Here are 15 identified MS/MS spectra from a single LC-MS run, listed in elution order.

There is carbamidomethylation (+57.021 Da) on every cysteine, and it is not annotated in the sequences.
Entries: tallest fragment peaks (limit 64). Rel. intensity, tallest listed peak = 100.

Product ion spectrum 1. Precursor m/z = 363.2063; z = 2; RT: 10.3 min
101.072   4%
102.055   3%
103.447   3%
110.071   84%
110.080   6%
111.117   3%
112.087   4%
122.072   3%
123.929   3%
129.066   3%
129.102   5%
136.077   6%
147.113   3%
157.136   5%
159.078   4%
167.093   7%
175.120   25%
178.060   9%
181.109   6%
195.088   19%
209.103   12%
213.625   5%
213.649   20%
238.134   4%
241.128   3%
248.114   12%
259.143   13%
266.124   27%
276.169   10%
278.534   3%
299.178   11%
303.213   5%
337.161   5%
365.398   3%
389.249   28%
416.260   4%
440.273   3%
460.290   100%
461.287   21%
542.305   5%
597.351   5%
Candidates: {"AGHAITR": "99%"}
Precursor mass error: +0.0 ppm
Bonds covered: 5 of 6
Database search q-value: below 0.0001
Protein match: 3-oxoacyl-[acyl-carrier-protein] synthase 2 (kasB, P9WQD7)
Assigned peaks:
101.072: a2
110.071: immonium H
112.087: immonium R-NH3
129.066: b2
167.093: int GH-CO
175.120: y1
181.109: int HA-CO
195.088: int GH
209.103: int HA
238.134: a3
248.114: b3-H2O
259.143: y2-NH3
266.124: b3
276.169: y2
299.178: y5 2+
337.161: b4
389.249: y3
460.290: y4
597.351: y5

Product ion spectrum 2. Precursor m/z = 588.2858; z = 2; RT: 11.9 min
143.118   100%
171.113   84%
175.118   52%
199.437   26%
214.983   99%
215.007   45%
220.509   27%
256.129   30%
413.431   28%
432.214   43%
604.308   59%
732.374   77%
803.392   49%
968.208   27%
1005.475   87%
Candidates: {"VASDAGATAQER": "99%"}
Precursor mass error: -0.7 ppm
Bonds covered: 6 of 11
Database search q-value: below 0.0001
Assigned peaks:
143.118: a2
171.113: b2
175.118: y1
432.214: y3
604.308: y5
732.374: y7
803.392: y8
1005.475: y10

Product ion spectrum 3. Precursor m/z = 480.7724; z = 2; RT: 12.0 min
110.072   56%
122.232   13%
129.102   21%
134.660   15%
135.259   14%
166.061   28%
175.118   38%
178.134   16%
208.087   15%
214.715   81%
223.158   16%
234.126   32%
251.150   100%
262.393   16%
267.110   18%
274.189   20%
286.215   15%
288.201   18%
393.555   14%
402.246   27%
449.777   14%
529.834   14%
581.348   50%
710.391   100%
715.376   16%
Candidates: {"LHEVAVHR": "90%"}
Precursor mass error: +0.2 ppm
Bonds covered: 3 of 7
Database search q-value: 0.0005
Assigned peaks:
110.072: immonium H
175.118: y1
223.158: a2
251.150: b2
267.110: int HE
581.348: y5
710.391: y6

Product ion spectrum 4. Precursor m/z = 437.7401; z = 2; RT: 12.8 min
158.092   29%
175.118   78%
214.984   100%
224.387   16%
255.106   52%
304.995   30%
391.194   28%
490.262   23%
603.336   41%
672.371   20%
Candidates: {"DRLVSER": "99%"}
Precursor mass error: -1.4 ppm
Bonds covered: 4 of 6
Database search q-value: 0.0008
Protein match: Mycocerosate synthase (mas, A0ABD4Q2W2)
Assigned peaks:
158.092: y1-NH3
175.118: y1
255.106: b2-NH3
391.194: y3
490.262: y4
603.336: y5

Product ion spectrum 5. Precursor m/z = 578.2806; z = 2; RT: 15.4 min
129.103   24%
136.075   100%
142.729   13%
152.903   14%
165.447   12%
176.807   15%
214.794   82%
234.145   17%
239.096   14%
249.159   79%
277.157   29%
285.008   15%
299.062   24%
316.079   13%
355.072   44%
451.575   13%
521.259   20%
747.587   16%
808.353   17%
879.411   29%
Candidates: {"LYASAEATDSK": "90%"}
Precursor mass error: +1.0 ppm
Bonds covered: 3 of 10
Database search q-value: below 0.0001
Protein match: Alanine and proline-rich secreted protein Apa (apa, P9WIR7)
Assigned peaks:
129.103: y1-H2O
136.075: immonium Y
234.145: y2
249.159: a2
277.157: b2
521.259: y5
879.411: y9

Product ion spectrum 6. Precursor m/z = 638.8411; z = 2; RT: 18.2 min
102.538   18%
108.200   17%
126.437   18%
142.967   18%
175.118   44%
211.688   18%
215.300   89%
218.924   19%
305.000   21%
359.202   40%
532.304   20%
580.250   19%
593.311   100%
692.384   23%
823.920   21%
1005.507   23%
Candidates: {"ASLGQQVPHPSR": "90%"}
Precursor mass error: -0.6 ppm
Bonds covered: 5 of 11
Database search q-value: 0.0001
Protein match: Uncharacterized oxidoreductase Rv1144 (Rv1144, P9WGQ7)
Assigned peaks:
175.118: y1
359.202: y3
593.311: y5
692.384: y6
1005.507: y9

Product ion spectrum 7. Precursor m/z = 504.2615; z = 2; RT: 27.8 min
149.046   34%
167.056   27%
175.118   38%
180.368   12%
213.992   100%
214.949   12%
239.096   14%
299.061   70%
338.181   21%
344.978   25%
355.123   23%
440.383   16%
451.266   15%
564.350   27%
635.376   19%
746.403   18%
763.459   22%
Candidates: {"EDQALIYR": "99%"}
Precursor mass error: +0.1 ppm
Bonds covered: 5 of 7
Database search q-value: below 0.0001
Protein match: 3-hydroxyacyl-thioester dehydratase Y (htdY, I6YBZ8)
Assigned peaks:
175.118: y1
338.181: y2
355.123: b3-H2O
451.266: y3
564.350: y4
635.376: y5

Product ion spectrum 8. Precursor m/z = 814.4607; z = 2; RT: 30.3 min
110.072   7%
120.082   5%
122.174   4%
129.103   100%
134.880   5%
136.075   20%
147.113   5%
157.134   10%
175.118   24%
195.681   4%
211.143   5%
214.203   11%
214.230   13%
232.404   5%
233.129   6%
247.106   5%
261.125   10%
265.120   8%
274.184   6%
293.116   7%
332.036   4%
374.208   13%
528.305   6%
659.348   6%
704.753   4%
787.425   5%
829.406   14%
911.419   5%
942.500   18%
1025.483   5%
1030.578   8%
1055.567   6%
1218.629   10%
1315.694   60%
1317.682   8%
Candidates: {"AIKPYLITSGNPPTR": "90%"}
Precursor mass error: -1.5 ppm
Bonds covered: 6 of 14
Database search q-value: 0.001
Protein match: succinate dehydrogenase (sdhB, A0A2I7WC94)
Assigned peaks:
136.075: immonium Y
157.134: a2
175.118: y1
374.208: int PYL
528.305: y10 2+
829.406: y8
942.500: y9
1055.567: y10
1218.629: y11
1315.694: y12

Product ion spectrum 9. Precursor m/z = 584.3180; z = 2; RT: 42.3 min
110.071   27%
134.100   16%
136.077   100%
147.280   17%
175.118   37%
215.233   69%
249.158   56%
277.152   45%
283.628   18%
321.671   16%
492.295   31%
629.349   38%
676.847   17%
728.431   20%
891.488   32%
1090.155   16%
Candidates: {"LYYVHGFLR": "99%"}
Precursor mass error: -1.9 ppm
Bonds covered: 5 of 8
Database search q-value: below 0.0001
Protein match: Mycothiol S-conjugate amidase (mca, P9WJN1)
Assigned peaks:
110.071: immonium H
136.077: immonium Y
175.118: y1
249.158: a2
277.152: b2
492.295: y4
629.349: y5
728.431: y6
891.488: y7

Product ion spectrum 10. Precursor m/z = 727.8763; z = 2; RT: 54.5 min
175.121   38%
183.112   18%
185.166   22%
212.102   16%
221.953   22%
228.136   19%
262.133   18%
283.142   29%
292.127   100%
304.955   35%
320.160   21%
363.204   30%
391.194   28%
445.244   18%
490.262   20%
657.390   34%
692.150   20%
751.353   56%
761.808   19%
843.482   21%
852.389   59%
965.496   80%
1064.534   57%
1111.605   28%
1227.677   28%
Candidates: {"AGYVVLTPNMYAR": "99%"}
Precursor mass error: -0.5 ppm
Bonds covered: 6 of 12
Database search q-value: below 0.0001
Protein match: Carboxymethylenebutenolidase (clcD, A0A2I7W8B8)
Assigned peaks:
175.121: y1
212.102: int PN
292.127: b3
320.160: int GYV
391.194: b4
490.262: b5
751.353: y6
852.389: y7
965.496: y8
1064.534: y9

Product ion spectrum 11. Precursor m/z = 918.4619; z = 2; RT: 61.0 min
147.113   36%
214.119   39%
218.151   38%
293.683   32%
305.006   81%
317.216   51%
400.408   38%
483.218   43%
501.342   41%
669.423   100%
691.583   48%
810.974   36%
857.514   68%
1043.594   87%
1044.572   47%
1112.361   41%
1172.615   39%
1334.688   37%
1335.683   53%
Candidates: {"VNGTEYEWSTPAALVAK": "99%"}
Precursor mass error: -0.5 ppm
Bonds covered: 10 of 16
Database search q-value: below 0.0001
Assigned peaks:
147.113: y1
214.119: b2
218.151: y2
317.216: y3
483.218: b5-H2O
501.342: y5
669.423: y7
857.514: y9
1043.594: y10
1172.615: y11
1335.683: y12

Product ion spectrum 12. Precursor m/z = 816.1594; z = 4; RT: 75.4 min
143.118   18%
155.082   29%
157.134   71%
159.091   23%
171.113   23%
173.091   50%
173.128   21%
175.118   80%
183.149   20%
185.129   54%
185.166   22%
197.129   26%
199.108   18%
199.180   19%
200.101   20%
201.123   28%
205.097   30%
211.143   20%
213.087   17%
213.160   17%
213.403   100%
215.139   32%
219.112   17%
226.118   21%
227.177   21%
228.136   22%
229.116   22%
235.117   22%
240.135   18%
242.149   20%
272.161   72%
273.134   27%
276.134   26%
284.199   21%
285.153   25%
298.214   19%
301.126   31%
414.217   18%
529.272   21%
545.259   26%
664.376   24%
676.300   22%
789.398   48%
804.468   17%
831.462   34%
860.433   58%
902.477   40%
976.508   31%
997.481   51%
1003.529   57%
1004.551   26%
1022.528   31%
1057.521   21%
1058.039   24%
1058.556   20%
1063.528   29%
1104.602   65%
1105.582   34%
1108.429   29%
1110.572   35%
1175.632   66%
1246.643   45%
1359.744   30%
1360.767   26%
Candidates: {"ALFGAEFANVQPHSGAQANAAVLHALMSPGER": "90%"}
Precursor mass error: -2.0 ppm
Bonds covered: 9 of 31
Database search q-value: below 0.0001
Protein match: Serine hydroxymethyltransferase 1 (glyA1, P9WGI9)
Assigned peaks:
157.134: a2
175.118: y1
185.129: b2
242.149: int AAV
273.134: y5 2+
276.134: int FGA
285.153: int ANV
545.259: y5
676.300: y6
789.398: y7
860.433: y8
997.481: y9
1057.521: y21 2+
1110.572: y10

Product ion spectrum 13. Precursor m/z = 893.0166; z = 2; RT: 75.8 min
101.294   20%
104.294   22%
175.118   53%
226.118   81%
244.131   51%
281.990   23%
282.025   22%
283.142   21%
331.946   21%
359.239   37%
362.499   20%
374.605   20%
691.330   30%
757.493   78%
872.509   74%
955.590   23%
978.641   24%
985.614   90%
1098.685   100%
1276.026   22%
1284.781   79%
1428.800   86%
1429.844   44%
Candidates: {"GSVIGSWLLDLTAIALR": "99%"}
Precursor mass error: -0.5 ppm
Bonds covered: 9 of 16
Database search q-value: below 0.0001
Protein match: Probable 6-phosphogluconate dehydrogenase,decarboxylating Gnd2 (gnd2, O06574)
Assigned peaks:
175.118: y1
226.118: b3-H2O
244.131: b3
359.239: y3
757.493: y7
872.509: y8
985.614: y9
1098.685: y10
1284.781: y11
1428.800: y13

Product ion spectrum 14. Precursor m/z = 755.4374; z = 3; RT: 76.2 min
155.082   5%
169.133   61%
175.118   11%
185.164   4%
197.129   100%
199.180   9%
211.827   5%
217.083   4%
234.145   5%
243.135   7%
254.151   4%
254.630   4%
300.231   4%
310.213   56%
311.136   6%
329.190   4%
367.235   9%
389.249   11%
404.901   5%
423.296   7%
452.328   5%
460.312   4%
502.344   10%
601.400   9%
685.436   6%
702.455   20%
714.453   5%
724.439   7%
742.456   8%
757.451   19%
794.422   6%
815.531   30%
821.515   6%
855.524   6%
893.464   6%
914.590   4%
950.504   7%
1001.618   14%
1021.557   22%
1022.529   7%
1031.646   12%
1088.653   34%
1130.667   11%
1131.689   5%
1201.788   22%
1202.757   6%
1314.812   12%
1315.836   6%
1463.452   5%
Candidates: {"SALGHSIGAVGALESVLTVLTLR": "99%"}
Precursor mass error: +0.2 ppm
Bonds covered: 12 of 22
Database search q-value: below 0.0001
Protein match: 3-oxoacyl-[acyl-carrier-protein] synthase 1 (kasA, P9WQD9)
Assigned peaks:
175.118: y1
254.151: b3-H2O
389.249: y3
502.344: y4
601.400: y5
685.436: y6-NH3
702.455: y6
794.422: b9
815.531: y7
914.590: y8
950.504: b11
1001.618: y9
1021.557: b12
1130.667: y10
1314.812: y12

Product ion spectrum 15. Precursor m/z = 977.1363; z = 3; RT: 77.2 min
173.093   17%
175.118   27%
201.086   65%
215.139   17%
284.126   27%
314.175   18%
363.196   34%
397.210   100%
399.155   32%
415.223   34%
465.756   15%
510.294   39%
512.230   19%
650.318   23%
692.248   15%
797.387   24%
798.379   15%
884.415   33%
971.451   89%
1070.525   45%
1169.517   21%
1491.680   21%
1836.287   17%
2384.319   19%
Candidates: {"AELTIPADDIQSAIEEYVSSFTADTSR": "90%"}
Precursor mass error: -0.2 ppm
Bonds covered: 11 of 26
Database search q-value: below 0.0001
Protein match: ATP synthase subunit alpha (atpA, P9WPU7)
Assigned peaks:
173.093: a2
175.118: y1
201.086: b2
284.126: int PAD
314.175: b3
363.196: y3
397.210: b4-H2O
399.155: int PADD
415.223: b4
510.294: b5-H2O
650.318: y6
797.387: y7
884.415: y8
971.451: y9
1070.525: y10
1491.680: y13

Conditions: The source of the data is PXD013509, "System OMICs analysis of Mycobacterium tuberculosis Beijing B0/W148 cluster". organism=Mycobacterium tuberculosis. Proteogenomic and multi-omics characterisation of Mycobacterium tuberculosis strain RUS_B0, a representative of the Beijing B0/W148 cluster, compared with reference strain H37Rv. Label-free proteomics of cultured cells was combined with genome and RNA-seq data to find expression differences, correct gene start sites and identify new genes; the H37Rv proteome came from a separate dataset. The sample: material: cells; medium: Middlebrook 7H9 with OADC; extract: whole-cell lysate, in-gel trypsin digest. Protein cleavage by trypsin. The instrument in this experiment was Q Exactive.